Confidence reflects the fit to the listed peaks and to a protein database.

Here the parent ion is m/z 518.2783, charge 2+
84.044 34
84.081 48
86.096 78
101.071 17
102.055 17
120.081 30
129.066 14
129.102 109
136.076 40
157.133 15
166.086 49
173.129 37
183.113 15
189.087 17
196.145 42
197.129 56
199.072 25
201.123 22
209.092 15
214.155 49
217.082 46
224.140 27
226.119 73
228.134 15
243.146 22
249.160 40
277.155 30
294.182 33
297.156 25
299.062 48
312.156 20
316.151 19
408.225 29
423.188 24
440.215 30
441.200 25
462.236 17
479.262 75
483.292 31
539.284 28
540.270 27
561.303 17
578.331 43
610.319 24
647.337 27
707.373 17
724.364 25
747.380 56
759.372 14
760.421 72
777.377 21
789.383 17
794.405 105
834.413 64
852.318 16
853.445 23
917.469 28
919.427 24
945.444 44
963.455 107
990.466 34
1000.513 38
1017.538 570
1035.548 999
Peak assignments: y1 +F (166.086); y2 +K (294.182); y3 +N (408.225); y4 +A (479.262); y5 +V (578.331); y6 +E (707.373); y7 +S (794.405); y2-NH3 (277.155); y4-NH3 (462.236); y5-NH3 (561.303); y7-NH3 (777.377); b2-H2O (224.140); b3-NH3 (312.156); b4-H2O (440.215); b4-NH3 (441.200); b5-H2O (539.284); b5-NH3 (540.270); b6-H2O (610.319); b7-H2O (724.364); b8-NH3 (853.445); a1 (101.071); a2 (214.155); p (1035.548); internal SEV (316.151); immonium E-H2O (84.044); immonium K-NH3 (84.081); immonium L/I (86.096); immonium E (102.055); immonium F (120.081)
Peptide: QLSEVANKF
Match probability: 0.99
Chemical formula: C46H74N12O15
Intensity explained: 52%
Backbone bonds with an ion: 7 of 8
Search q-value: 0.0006
Source protein: Nucleolar and coiled-body phosphoprotein 1 (NOLC1, Q14978)
Taxon: Homo sapiens
Stretches of unproven order: Q1-L2

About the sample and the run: The sample material stems from Homo sapiens. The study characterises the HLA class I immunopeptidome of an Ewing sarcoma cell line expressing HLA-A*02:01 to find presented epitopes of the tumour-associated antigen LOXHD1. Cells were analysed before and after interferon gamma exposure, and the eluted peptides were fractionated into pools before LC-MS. Recorded for this sample: run type: fraction series; strain: SK-N-MC expressing HLA-A*02:01; material: cells; health: Ewing sarcoma; treatment: untreated; extract: HLA class I peptides (bb7.2 immunoprecipitation); fraction: 7. The peptides under study were measured in the absence of a protease digestion step. The instrument used was Orbitrap Fusion.